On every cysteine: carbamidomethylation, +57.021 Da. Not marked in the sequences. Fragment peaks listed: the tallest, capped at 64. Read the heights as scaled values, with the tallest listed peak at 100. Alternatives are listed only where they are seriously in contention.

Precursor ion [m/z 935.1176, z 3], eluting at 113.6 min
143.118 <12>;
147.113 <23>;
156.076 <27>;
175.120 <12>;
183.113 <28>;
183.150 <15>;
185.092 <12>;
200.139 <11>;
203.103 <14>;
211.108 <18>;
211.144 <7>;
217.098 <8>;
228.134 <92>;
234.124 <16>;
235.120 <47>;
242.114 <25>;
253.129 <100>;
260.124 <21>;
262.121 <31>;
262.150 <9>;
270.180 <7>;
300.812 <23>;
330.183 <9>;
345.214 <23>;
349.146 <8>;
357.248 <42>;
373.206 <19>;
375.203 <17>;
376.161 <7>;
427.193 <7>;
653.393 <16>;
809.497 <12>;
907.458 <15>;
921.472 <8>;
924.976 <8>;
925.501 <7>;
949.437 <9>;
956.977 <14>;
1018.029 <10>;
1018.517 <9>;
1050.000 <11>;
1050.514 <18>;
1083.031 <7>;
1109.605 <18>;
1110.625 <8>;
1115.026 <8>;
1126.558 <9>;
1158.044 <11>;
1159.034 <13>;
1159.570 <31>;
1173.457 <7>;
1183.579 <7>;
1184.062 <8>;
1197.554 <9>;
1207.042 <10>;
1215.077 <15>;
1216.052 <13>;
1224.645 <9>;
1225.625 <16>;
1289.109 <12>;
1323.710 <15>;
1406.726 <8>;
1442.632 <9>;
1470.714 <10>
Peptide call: LNFNSEGEAEELM[Oxidation]VDNWRPAQPLK [99%]
PTMs: oxidation on M13
Elemental formula: C122H187N33O41S
Theoretical neutral mass: 2802.3283 Da
Explained intensity: 32%
Backbone bonds with an ion: 13 of 23
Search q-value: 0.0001
Species: Rattus norvegicus
Precursor neutral mass: 2802.331 Da
Order not shown by the fragments: L1-N2, S5-E6, G7-E8, E10-M13, N16-W17, P19-Q21, P22-L23
Annotation:
143.118 <12> = unknown;
147.113 <23> = y1;
156.076 <27> = unknown;
175.120 <12> = unknown;
183.113 <28> = unknown;
183.150 <15> = unknown;
185.092 <12> = unknown;
200.139 <11> = a2;
203.103 <14> = unknown;
211.108 <18> = b2-NH3;
211.144 <7> = unknown;
217.098 <8> = unknown;
228.134 <92> = b2;
234.124 <16> = unknown;
235.120 <47> = unknown;
242.114 <25> = unknown;
253.129 <100> = unknown;
260.124 <21> = unknown;
262.121 <31> = unknown;
262.150 <9> = unknown;
270.180 <7> = unknown;
300.812 <23> = unknown;
330.183 <9> = unknown;
345.214 <23> = unknown;
349.146 <8> = unknown;
357.248 <42> = y3;
373.206 <19> = unknown;
375.203 <17> = b3;
376.161 <7> = internal NFN;
427.193 <7> = unknown;
653.393 <16> = y6;
809.497 <12> = y7;
907.458 <15> = unknown;
921.472 <8> = y15²⁺;
924.976 <8> = y16-CH4SO²⁺;
925.501 <7> = unknown;
949.437 <9> = unknown;
956.977 <14> = y16²⁺;
1018.029 <10> = unknown;
1018.517 <9> = unknown;
1050.000 <11> = y18²⁺;
1050.514 <18> = unknown;
1083.031 <7> = unknown;
1109.605 <18> = y9;
1110.625 <8> = unknown;
1115.026 <8> = unknown;
1126.558 <9> = unknown;
1158.044 <11> = y20²⁺;
1159.034 <13> = unknown;
1159.570 <31> = unknown;
1173.457 <7> = unknown;
1183.579 <7> = unknown;
1184.062 <8> = unknown;
1197.554 <9> = unknown;
1207.042 <10> = unknown;
1215.077 <15> = y21²⁺;
1216.052 <13> = unknown;
1224.645 <9> = y10;
1225.625 <16> = unknown;
1289.109 <12> = unknown;
1323.710 <15> = y11;
1406.726 <8> = unknown;
1442.632 <9> = unknown;
1470.714 <10> = unknown

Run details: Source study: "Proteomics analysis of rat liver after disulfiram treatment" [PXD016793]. Sample source (organism): Rattus norvegicus. Sample details: strain: Sprague-Dawley; material: liver; treatment: disulfiram; dose: 100 mg/kg body weight; medium: standard diet; time: 12 weeks. For digestion, trypsin was used. Data were collected with HCD fragmentation on Q Exactive.